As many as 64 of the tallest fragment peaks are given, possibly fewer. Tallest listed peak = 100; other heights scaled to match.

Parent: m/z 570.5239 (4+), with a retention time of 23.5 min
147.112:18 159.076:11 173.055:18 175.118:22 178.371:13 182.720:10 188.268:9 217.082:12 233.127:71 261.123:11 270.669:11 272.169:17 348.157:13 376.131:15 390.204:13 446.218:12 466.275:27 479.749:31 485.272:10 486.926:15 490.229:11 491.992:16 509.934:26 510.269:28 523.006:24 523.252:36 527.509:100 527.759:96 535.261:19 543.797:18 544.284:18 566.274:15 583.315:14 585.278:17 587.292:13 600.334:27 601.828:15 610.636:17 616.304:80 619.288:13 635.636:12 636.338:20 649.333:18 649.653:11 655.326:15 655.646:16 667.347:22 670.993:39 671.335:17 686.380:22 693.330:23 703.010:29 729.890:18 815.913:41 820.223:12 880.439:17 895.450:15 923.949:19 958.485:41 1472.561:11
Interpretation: GDPYSEGDSTALKPH[Carbamidomethyl]SNPPPR (75%)
Precursor neutral mass: 2278.066 Da
Assigned peaks:
m/z 175.118: y1
m/z 272.169: y2
m/z 466.275: y4
m/z 667.347: y6
m/z 958.485: y8
m/z 479.749: y8²⁺
m/z 543.797: y9²⁺
m/z 600.334: y10²⁺
m/z 686.380: y12²⁺
m/z 729.890: y13²⁺
m/z 486.926: y13³⁺
m/z 815.913: y15²⁺
m/z 544.284: y15³⁺
m/z 880.439: y16²⁺
m/z 587.292: y16³⁺
m/z 923.949: y17²⁺
m/z 616.304: y17³⁺
m/z 703.010: y19³⁺
m/z 527.509: y19⁴⁺
m/z 173.055: b2
m/z 649.333: y6-H2O
m/z 566.274: p-NH3⁴⁺
m/z 348.157: internal PYS
m/z 527.759: y19⁴⁺ 13C

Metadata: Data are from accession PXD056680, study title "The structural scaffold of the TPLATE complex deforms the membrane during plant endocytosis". The sample under study is from Arabidopsis thaliana. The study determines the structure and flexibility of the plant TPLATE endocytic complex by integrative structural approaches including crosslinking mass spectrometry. The proteins had been digested by trypsin.